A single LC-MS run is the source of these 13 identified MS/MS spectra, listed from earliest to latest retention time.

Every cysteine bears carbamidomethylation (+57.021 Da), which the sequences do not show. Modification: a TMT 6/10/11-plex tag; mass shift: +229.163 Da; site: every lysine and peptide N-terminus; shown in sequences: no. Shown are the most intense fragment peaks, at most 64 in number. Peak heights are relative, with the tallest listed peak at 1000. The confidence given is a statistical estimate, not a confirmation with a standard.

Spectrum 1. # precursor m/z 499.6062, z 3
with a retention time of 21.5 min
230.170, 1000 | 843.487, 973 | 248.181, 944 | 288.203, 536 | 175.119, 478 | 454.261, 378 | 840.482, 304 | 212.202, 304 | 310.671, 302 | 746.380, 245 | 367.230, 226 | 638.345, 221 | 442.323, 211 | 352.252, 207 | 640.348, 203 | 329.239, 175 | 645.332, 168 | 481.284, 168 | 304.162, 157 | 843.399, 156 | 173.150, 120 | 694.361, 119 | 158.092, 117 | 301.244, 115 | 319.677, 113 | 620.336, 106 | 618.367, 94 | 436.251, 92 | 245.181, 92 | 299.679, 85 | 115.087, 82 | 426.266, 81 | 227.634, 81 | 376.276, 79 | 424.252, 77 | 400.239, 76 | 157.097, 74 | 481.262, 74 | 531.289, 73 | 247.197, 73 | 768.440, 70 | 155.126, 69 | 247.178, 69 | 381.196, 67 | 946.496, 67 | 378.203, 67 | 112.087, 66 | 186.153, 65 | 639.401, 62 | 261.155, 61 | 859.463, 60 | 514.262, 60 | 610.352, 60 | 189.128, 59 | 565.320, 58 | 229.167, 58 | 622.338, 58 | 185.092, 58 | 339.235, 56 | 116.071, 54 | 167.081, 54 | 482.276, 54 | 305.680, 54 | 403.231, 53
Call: HSPSLTNQDLR
ID confidence: confident
Also possible: n/a
Calculated monoisotopic mass: 1495.7946 Da | Error: +1.5 ppm | Bond coverage: 10 of 10 | Measured neutral mass: 1495.797 Da
Peak assignments:
y1: 175.119
y2: 288.203
y3: 403.231
y4: 531.289
y5: 645.332
y6: 746.380
y7: 859.463
y8: 946.496
b1: 367.230
b2: 454.261
b2++: 227.634
b4: 638.345
b4++: 319.677
y1-NH3: 158.092
y4-NH3: 514.262
b2-H2O: 436.251
b4-H2O: 620.336
b4-H2O++: 310.671
a1: 339.235
a2: 426.266
a4: 610.352
immonium R-NH3: 112.087
tag ion: 230.170

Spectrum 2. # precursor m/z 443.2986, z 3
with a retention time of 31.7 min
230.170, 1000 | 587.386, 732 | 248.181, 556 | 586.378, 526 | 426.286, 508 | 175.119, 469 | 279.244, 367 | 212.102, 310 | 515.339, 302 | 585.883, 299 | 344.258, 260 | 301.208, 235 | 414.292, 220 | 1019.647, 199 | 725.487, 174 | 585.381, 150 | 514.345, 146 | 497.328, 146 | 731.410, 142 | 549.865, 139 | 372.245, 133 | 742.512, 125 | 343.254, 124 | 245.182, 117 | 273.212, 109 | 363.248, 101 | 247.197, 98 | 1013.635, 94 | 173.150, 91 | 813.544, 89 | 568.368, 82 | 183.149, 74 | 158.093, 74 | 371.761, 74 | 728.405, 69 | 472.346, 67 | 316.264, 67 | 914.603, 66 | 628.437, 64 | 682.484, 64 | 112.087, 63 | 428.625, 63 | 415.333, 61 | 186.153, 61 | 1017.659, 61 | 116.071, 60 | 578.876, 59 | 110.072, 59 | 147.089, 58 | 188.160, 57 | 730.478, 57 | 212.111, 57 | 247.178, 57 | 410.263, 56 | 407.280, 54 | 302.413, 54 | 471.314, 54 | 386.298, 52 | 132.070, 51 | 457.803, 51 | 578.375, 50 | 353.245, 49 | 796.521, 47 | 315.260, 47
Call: ALTAPLKR
ID confidence: confident
Also possible: n/a
Calculated monoisotopic mass: 1326.8753 Da | Error: -1.0 ppm | Bond coverage: 6 of 7 | Measured neutral mass: 1326.874 Da
Peak assignments:
y1: 175.119
y4: 742.512
y4++: 371.761
y5: 813.544
y5++: 407.280
y6: 914.603
y6++: 457.803
y7++: 514.345
b1: 301.208
b2: 414.292
b3: 515.339
b4: 586.378
b6: 796.521
y1-NH3: 158.093
y3-NH3: 628.437
y4-NH3: 725.487
y4-NH3++: 363.248
b3-H2O: 497.328
b4-H2O: 568.368
a1: 273.212
a2: 386.298
immonium R-NH3: 112.087
tag ion: 230.170

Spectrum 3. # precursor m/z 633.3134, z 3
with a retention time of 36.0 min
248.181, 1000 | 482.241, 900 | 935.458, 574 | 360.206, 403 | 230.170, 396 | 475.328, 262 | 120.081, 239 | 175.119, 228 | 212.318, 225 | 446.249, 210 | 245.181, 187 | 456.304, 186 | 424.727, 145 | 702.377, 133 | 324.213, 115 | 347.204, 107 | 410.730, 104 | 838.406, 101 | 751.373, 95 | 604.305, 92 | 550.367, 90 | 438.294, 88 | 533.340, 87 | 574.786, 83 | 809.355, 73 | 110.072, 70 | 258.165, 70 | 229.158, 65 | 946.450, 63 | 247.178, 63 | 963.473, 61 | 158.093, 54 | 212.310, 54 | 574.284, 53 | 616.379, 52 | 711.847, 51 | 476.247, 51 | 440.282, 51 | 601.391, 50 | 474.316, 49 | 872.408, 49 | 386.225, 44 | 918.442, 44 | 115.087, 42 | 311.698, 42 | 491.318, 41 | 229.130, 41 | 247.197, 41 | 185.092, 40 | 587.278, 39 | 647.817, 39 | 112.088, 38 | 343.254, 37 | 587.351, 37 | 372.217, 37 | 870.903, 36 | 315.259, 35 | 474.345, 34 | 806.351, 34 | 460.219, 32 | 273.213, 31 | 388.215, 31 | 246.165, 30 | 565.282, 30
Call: ARFDEDPSFQETAR
ID confidence: confident
Also possible: n/a
Calculated monoisotopic mass: 1896.9169 Da | Error: +0.8 ppm | Bond coverage: 10 of 13 | Measured neutral mass: 1896.918 Da
Peak assignments:
y1: 175.119
y3: 347.204
y4: 476.247
y5: 604.305
y6: 751.373
y7: 838.406
y8: 935.458
b2++: 229.158
b4++: 360.206
b5++: 424.727
b6: 963.473
b6++: 482.241
b8++: 574.284
b9++: 647.817
b10++: 711.847
y1-NH3: 158.093
y2-NH3: 229.130
y5-NH3: 587.278
b2-NH3: 440.282
b3-NH3: 587.351
b4-NH3: 702.377
b6-NH3: 946.450
b8-H2O++: 565.282
a1: 273.213
internal-PS: 185.092
internal-PSFQ: 460.219
immonium R-NH3: 112.088
immonium F: 120.081
tag ion: 230.170

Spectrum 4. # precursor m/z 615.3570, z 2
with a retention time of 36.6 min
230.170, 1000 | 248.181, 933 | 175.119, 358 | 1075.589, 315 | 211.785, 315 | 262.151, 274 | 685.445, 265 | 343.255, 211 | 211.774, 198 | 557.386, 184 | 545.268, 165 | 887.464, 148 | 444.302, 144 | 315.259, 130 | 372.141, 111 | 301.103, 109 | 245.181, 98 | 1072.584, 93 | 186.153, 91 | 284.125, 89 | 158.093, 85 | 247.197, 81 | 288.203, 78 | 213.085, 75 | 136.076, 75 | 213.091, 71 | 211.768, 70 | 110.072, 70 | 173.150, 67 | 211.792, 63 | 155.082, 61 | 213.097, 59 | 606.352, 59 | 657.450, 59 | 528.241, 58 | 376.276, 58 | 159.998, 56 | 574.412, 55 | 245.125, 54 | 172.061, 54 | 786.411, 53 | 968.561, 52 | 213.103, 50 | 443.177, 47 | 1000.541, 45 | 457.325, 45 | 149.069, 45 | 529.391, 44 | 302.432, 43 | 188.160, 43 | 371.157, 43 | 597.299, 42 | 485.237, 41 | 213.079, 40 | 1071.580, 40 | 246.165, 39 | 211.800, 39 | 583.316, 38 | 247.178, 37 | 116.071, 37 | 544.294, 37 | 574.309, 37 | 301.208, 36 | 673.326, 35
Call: LTLQPGESR
ID confidence: confident
Also possible: n/a
Calculated monoisotopic mass: 1228.6978 Da | Error: +1.3 ppm | Bond coverage: 6 of 8 | Measured neutral mass: 1228.699 Da
Peak assignments:
y1: 175.119
y2: 262.151
y5: 545.268
y6: 673.326
y7: 786.411
y8: 887.464
b1: 343.255
b2: 444.302
b3: 557.386
b4: 685.445
b7: 968.561
y1-NH3: 158.093
y2-NH3: 245.125
y5-NH3: 528.241
a1: 315.259
a3: 529.391
a4: 657.450
precursor-H2O++: 606.352
internal-PGE: 284.125
internal-PGES: 371.157
tag ion: 230.170

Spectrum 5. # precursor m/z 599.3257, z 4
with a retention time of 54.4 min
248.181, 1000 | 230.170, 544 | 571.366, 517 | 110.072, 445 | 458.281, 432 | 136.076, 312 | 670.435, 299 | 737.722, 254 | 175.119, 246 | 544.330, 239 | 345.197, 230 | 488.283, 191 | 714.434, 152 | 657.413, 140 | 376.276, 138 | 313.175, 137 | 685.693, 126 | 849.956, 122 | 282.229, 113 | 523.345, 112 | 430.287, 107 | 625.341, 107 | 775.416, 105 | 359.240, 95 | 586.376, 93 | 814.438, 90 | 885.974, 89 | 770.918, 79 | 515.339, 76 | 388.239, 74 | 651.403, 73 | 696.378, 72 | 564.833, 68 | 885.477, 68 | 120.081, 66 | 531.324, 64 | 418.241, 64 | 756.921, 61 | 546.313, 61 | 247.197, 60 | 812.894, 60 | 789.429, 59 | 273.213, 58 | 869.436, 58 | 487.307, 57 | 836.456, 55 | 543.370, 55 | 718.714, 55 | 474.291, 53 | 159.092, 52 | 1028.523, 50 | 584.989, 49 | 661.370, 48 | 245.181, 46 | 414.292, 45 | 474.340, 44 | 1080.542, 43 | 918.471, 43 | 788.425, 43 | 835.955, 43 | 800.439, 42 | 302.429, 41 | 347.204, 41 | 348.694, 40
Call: SAVGLLSDRWPESAAHEALR
ID confidence: confident
Also possible: n/a
Calculated monoisotopic mass: 2393.2654 Da | Error: +3.4 ppm | Bond coverage: 14 of 19 | Measured neutral mass: 2393.274 Da
Peak assignments:
y1: 175.119
y3: 359.240
y4: 488.283
y5: 625.341
y5++: 313.175
y6: 696.378
y6++: 348.694
y10: 1080.542
y14++: 812.894
y15++: 869.436
b2: 388.239
b3: 487.307
b4: 544.330
b5: 657.413
b9++: 564.833
b12++: 770.918
b13++: 814.438
b14++: 849.956
b15++: 885.477
immonium H: 110.072
immonium W: 159.092
tag ion: 230.170
b15++ M+1: 885.974
Probably co-isolated: ALTAQYEQELAATR [z=3] - y3 347.204, b2 414.292, y4 418.241, b3 515.339, y5 531.324, b4 586.376, b5 714.434, y7 788.425

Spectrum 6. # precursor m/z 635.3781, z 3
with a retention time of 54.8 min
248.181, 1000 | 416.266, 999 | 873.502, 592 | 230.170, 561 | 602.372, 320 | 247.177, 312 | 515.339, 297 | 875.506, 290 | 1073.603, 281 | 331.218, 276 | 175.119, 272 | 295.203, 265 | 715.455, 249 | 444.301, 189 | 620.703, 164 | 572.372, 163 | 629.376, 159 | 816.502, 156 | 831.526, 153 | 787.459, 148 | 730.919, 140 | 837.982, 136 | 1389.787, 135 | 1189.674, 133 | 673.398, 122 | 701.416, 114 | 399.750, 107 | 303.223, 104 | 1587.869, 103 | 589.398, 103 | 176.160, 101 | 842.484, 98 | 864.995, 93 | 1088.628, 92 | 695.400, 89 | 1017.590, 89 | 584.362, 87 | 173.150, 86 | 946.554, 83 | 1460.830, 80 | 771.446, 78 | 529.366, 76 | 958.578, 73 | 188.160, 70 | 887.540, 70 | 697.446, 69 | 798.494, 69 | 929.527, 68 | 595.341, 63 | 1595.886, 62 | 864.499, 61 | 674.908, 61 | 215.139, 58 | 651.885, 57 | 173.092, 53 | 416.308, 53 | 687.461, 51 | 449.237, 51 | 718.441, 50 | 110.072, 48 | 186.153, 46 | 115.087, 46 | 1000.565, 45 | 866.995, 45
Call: TLASLTAADLEGKR
ID confidence: confident
Also possible: n/a
Calculated monoisotopic mass: 1903.1144 Da | Error: -1.0 ppm | Bond coverage: 12 of 13 | Measured neutral mass: 1903.112 Da
Peak assignments:
y1: 175.119
y3: 589.398
y3++: 295.203
y4: 718.441
y5: 831.526
y5++: 416.266
y6: 946.554
y7: 1017.590
y8: 1088.628
y9: 1189.674
y9++: 595.341
y10++: 651.885
y11: 1389.787
y11++: 695.400
y12: 1460.830
y12++: 730.919
y13++: 787.459
b1: 331.218
b2: 444.301
b3: 515.339
b4: 602.372
b5: 715.455
b6: 816.502
b7: 887.540
b8: 958.578
b9: 1073.603
y3-NH3: 572.372
y4-NH3: 701.416
y6-NH3: 929.527
y7-NH3: 1000.565
b4-H2O: 584.362
b5-H2O: 697.446
b6-H2O: 798.494
a1: 303.223
a2: 416.308
a5: 687.461
precursor-H2O+++: 629.376
internal-TA: 173.092
internal-LT: 215.139
tag ion: 230.170

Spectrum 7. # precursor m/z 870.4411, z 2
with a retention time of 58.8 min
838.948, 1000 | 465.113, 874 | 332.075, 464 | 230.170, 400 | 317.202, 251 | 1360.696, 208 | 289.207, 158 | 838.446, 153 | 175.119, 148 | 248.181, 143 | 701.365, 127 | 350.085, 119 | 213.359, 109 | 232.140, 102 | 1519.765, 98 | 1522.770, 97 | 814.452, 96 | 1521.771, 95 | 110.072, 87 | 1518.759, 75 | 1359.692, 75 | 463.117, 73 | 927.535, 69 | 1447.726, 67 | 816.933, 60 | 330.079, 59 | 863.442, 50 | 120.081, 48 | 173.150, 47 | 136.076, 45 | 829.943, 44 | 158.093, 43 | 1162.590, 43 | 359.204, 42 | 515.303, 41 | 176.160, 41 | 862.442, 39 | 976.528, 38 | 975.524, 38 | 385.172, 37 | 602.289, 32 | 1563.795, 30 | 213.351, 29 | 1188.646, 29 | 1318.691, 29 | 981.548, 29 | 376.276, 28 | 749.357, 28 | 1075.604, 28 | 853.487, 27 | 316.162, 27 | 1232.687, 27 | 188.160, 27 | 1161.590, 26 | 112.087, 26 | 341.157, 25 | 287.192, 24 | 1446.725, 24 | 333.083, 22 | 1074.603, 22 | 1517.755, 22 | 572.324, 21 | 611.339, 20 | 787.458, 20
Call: SPTGEIIFGGETM[Oxidation]R
ID confidence: confident
Also possible: n/a
Calculated monoisotopic mass: 1738.8763 Da | Error: -5.0 ppm | Bond coverage: 9 of 13 | Measured neutral mass: 1738.868 Da
Peak assignments:
y1: 175.119
b1: 317.202
b3: 515.303
b4: 572.324
b5: 701.365
b6: 814.452
b7: 927.535
b8: 1074.603
b10: 1188.646
y1-NH3: 158.093
y3-CH4SO: 359.204
y6-CH4SO: 602.289
y7-CH4SO: 749.357
y8-CH4SO: 862.442
y9-CH4SO: 975.524
y11-CH4SO: 1161.590
y13-CH4SO: 1359.692
a1: 289.207
precursor-CH4SO++: 838.446
immonium R-NH3: 112.087
immonium F: 120.081
tag ion: 230.170
y9-CH4SO M+1: 976.528
b8 M+1: 1075.604

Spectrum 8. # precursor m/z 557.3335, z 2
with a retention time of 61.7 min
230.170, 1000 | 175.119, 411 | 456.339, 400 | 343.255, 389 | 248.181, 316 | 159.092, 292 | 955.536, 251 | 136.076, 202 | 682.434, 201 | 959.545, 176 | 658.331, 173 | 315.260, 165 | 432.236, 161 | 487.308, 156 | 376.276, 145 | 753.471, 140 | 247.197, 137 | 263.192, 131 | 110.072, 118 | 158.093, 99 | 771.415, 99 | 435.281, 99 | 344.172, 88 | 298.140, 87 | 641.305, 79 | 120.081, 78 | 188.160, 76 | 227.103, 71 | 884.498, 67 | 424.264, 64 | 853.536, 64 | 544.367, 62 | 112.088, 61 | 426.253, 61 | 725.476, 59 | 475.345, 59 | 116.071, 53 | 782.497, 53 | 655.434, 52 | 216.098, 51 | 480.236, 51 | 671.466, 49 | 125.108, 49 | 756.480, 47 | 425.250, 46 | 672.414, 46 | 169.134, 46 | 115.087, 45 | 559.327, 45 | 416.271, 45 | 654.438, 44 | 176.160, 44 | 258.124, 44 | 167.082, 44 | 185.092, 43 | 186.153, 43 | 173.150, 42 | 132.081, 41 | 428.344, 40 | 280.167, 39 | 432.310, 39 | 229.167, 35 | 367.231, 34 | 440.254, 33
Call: LLPEAWR
ID confidence: confident
Also possible: n/a
Calculated monoisotopic mass: 1112.6545 Da | Error: -1.9 ppm | Bond coverage: 5 of 6 | Measured neutral mass: 1112.652 Da
Peak assignments:
y1: 175.119
y3: 432.236
y5: 658.331
y6: 771.415
b1: 343.255
b2: 456.339
b4: 682.434
b5: 753.471
y1-NH3: 158.093
y2-NH3: 344.172
y5-NH3: 641.305
a1: 315.260
a2: 428.344
a4: 654.438
a5: 725.476
internal-PEA: 298.140
immonium R-NH3: 112.088
immonium W: 159.092
tag ion: 230.170

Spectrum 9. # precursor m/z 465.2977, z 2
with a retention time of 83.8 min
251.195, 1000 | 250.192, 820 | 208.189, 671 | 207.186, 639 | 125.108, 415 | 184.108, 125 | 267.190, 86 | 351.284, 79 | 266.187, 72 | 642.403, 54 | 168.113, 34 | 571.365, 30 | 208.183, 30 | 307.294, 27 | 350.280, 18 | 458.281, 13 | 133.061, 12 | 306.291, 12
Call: DILAVVA
ID confidence: fairly confident
Also possible: n/a
Calculated monoisotopic mass: 928.5796 Da | Error: +1.3 ppm | Bond coverage: 3 of 6 | Measured neutral mass: 928.581 Da
Peak assignments:
b2: 458.281
b3: 571.365
b4: 642.403

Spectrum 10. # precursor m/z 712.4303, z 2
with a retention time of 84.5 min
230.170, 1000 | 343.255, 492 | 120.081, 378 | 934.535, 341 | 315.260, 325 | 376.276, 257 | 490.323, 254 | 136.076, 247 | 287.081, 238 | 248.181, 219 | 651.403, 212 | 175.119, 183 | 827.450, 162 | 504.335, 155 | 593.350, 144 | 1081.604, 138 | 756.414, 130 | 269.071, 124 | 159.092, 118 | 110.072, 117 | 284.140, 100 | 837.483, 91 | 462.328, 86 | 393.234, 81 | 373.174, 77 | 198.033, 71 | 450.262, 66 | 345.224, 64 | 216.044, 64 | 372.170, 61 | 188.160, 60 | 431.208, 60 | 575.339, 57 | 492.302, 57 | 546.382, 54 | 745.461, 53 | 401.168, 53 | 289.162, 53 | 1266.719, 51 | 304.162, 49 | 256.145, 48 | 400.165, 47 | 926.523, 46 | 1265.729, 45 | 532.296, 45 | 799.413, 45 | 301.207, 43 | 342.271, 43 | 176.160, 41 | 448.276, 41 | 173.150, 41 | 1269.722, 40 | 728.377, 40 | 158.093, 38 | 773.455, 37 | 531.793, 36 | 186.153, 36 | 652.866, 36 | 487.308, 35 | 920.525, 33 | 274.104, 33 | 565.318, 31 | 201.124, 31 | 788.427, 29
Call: IFPWFQK
ID confidence: confident
Also possible: n/a
Calculated monoisotopic mass: 1422.8429 Da | Error: +2.2 ppm | Bond coverage: 6 of 6 | Measured neutral mass: 1422.846 Da
Peak assignments:
y1: 376.276
y2: 504.335
y3: 651.403
y4: 837.483
y5: 934.535
y6: 1081.604
b1: 343.255
b2: 490.323
b4: 773.455
b5: 920.525
y2-NH3: 487.308
a1: 315.260
a2: 462.328
a4: 745.461
internal-FPW: 431.208
immonium F: 120.081
immonium W: 159.092
tag ion: 230.170

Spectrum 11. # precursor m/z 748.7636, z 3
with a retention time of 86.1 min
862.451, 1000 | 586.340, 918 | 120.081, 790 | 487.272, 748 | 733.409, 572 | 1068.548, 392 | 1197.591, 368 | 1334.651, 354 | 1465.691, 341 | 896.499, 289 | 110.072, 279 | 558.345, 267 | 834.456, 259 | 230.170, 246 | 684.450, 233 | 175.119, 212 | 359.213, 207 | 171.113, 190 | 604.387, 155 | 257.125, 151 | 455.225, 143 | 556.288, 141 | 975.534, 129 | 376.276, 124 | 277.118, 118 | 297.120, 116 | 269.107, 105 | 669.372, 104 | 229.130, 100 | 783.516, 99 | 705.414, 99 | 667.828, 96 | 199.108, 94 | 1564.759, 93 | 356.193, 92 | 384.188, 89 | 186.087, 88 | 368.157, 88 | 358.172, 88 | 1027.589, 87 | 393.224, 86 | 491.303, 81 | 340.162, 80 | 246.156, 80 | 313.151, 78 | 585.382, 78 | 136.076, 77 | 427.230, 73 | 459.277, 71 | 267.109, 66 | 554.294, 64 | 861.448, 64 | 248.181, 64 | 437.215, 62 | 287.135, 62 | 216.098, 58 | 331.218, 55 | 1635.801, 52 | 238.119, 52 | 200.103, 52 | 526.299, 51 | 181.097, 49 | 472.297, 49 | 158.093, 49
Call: LEIVVEDAQVDTVIDK
ID confidence: fairly confident
Also possible: n/a
Calculated monoisotopic mass: 2243.2666 Da | Error: +1.0 ppm | Bond coverage: 8 of 15 | Measured neutral mass: 2243.269 Da
Peak assignments:
y1: 376.276
y2: 491.303
y2++: 246.156
y3: 604.387
b2: 472.297
b3: 585.382
b4: 684.450
b5: 783.516
b7: 1027.589
tag ion: 230.170
Probably co-isolated: EQVFELPTGGAAVMHEGDNLLYFAR [z=4] - y1 175.119, y3 393.224, b2 487.272, y4 556.288, b3 586.340, y5 669.372, b4 733.409, b5 862.451, y7 896.499, b6 975.534, y9 1068.548, y10 1197.591, y11 1334.651, y12 1465.691, y13 1564.759, y14 1635.801

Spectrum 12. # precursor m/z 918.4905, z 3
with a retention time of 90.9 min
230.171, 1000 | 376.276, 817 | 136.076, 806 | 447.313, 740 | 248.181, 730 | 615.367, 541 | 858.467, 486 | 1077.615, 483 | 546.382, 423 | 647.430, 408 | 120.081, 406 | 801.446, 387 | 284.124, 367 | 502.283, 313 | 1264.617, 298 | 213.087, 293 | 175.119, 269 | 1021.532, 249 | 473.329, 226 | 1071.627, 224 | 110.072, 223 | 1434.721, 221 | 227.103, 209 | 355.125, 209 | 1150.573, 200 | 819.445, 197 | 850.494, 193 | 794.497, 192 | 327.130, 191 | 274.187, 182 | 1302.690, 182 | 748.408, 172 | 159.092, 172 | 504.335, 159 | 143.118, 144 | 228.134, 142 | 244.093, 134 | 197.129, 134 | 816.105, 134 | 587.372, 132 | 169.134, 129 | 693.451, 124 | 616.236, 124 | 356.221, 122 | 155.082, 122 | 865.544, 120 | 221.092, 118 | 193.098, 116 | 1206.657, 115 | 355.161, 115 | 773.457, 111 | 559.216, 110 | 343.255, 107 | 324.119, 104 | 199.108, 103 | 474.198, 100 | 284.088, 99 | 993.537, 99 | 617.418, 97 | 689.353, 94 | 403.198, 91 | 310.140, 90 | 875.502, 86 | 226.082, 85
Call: SGQLWGYENLGIEPDAFTVAK
ID confidence: confident
Also possible: n/a
Calculated monoisotopic mass: 2752.4478 Da | Error: +0.7 ppm | Bond coverage: 15 of 20 | Measured neutral mass: 2752.450 Da
Peak assignments:
y1: 376.276
y2: 447.313
y3: 546.382
y4: 647.430
y5: 794.497
y8: 1077.615
y9: 1206.657
b3: 502.283
b4: 615.367
b5: 801.446
b6: 858.467
b7: 1021.532
b8: 1150.573
b9: 1264.617
b11: 1434.721
a4: 587.372
a5: 773.457
a7: 993.537
internal-GY-CO: 193.098
internal-EP-CO: 199.108
internal-PD: 213.087
internal-GY: 221.092
internal-EN-H2O: 226.082
internal-EP: 227.103
internal-NL: 228.134
internal-EN: 244.093
internal-PDA: 284.124
immonium F: 120.081
immonium Y: 136.076
immonium W: 159.092
tag ion: 230.171

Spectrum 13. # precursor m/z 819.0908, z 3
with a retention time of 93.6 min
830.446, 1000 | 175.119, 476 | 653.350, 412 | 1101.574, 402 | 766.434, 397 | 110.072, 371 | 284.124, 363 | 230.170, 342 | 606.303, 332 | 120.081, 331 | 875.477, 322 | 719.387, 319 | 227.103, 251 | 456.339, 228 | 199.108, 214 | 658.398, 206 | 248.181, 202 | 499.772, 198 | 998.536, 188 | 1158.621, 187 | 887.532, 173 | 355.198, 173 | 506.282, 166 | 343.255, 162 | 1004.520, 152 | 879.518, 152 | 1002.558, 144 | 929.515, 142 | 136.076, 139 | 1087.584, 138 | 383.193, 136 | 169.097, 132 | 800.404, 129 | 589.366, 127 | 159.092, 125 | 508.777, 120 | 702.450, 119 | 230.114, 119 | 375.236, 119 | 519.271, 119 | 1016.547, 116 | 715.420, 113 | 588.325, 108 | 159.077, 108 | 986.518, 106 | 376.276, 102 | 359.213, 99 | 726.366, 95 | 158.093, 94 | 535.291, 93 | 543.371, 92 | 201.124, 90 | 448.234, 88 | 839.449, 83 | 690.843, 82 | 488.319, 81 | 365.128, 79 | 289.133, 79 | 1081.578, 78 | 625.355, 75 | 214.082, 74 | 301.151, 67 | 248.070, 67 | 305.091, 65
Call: EFFILSDENEDGQLTLSIR
ID confidence: confident
Also possible: n/a
Calculated monoisotopic mass: 2454.2481 Da | Error: +1.0 ppm | Bond coverage: 13 of 18 | Measured neutral mass: 2454.251 Da
Peak assignments:
y1: 175.119
y3: 375.236
y4: 488.319
y5: 589.366
y6: 702.450
y8: 887.532
y9: 1002.558
b1: 359.213
b2: 506.282
b3: 653.350
b4: 766.434
b5: 879.518
b7: 1081.578
y1-NH3: 158.093
a3: 625.355
immonium F: 120.081
tag ion: 230.170

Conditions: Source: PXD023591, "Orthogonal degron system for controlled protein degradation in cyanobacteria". Organism: Synechococcus elongatus PCC 7942 = FACHB-805. The study installs and optimizes an orthogonal degron system for inducible, controlled protein degradation in the cyanobacterium Synechococcus elongatus PCC 7942. Proteome-wide effects were assessed by TMT-labelled quantitative proteomics comparing uninduced cultures with cultures induced for 2 h and 4 h, three replicates each, all multiplexed in one run. The sample: strain: PCC 7942; method: TMT labelling, nanoLC-MS/MS Q Exactive HF-X, HCD DDA; mixed conditions: uninduced, 2 h induced, 4 h induced degron system (3 replicates each). Protease: trypsin.